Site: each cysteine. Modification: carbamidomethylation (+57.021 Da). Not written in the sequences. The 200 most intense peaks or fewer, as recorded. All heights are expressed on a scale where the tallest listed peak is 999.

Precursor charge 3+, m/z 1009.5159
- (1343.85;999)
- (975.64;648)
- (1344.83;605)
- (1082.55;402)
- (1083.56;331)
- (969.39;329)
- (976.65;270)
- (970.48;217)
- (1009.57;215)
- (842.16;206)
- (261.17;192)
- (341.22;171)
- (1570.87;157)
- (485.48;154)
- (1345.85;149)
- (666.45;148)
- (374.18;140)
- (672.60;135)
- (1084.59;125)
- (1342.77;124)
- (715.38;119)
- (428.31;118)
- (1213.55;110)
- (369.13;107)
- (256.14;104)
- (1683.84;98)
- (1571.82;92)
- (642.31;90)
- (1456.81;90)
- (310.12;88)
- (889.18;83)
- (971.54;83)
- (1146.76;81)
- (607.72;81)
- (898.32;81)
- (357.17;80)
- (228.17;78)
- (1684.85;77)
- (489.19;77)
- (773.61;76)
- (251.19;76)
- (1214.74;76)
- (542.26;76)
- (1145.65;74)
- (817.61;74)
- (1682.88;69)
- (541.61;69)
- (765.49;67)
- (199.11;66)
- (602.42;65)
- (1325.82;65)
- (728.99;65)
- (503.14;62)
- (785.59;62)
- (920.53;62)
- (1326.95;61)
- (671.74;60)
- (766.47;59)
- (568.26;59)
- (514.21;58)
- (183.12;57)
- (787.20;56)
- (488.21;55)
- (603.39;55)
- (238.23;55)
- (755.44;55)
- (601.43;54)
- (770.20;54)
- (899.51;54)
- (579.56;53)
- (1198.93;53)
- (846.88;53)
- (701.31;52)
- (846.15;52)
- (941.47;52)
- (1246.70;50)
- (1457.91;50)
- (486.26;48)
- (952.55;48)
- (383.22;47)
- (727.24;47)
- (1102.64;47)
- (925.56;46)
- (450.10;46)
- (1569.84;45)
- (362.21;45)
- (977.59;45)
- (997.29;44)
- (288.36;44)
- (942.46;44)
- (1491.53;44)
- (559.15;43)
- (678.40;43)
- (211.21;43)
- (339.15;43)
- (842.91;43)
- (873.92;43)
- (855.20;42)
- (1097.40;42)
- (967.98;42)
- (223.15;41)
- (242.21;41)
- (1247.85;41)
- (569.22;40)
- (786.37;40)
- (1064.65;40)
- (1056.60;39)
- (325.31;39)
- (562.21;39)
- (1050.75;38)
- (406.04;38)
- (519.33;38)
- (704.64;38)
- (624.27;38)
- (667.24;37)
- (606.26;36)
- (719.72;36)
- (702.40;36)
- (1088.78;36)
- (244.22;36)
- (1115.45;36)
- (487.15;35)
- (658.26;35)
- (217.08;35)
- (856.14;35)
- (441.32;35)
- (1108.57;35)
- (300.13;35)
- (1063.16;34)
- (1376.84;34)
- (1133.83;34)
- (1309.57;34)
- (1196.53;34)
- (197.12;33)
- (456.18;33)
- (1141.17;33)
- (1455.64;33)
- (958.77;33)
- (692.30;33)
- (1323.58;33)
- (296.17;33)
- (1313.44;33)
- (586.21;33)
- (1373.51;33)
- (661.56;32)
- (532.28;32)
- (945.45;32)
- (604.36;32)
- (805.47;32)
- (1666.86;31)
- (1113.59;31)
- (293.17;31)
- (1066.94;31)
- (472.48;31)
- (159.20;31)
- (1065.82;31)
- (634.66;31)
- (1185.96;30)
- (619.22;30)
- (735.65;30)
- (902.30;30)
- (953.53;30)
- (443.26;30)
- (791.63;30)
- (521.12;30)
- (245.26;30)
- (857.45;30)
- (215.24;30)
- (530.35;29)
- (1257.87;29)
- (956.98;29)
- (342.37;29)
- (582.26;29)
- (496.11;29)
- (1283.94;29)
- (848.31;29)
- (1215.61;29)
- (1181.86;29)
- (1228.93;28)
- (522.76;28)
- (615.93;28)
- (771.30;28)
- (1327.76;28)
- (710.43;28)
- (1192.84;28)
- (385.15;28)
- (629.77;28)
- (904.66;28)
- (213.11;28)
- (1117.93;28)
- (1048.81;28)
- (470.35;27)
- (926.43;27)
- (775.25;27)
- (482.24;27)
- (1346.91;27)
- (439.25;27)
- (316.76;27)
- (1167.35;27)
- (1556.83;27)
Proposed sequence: HLEGMSDQAIMELN[+0.9840]LPTGIPIVYELNK
Chance of being right: 70%
Competing matches: HLEGMSDQAIMELNLPTGIPIVYELNK as its M+1 isotope (25%)
Source protein: Phosphoglycerate mutase 2 (PGAM2, P15259)
Position in protein: 196-222
Species: Homo sapiens
Interpreted peaks, assuming the first: 261.17 y2, 374.18 y3, 666.45 y5, 765.49 y6, 975.64 y8, 1088.78 y9, 1145.65 y10, 1246.70 y11, 1343.85 y12, 1456.81 y13, 251.19 b2, 568.26 b5, 898.32 b8, 969.39 b9, 1082.55 b10, 1213.55 b11, 607.72 b11++, 1342.77 b12, 1455.64 b13, 1570.87 b14, 1683.84 b15, 485.48 b9++ or y4-H2O, 899.51 b8 M+1, 970.48 b9 M+1, 976.65 y8 M+1, 1083.56 b10 M+1, 1214.74 b11 M+1, 1247.85 y11 M+1, 1344.83 y12 M+1, 1457.91 y13 M+1, 1684.85 b15 M+1

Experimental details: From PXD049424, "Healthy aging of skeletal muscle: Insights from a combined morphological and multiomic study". Sample: Homo sapiens. Conditions of this sample: material: skeletal muscle biopsy; clinical group: healthy (no neuromuscular disorder); extract: whole tissue protein lysate, tryptic digest. The protein sample was treated with trypsin for digestion. MS instrument: Orbitrap Fusion Lumos | fragmentation: HCD. Fragments were measured at unit resolution, so match them within 0.5 m/z.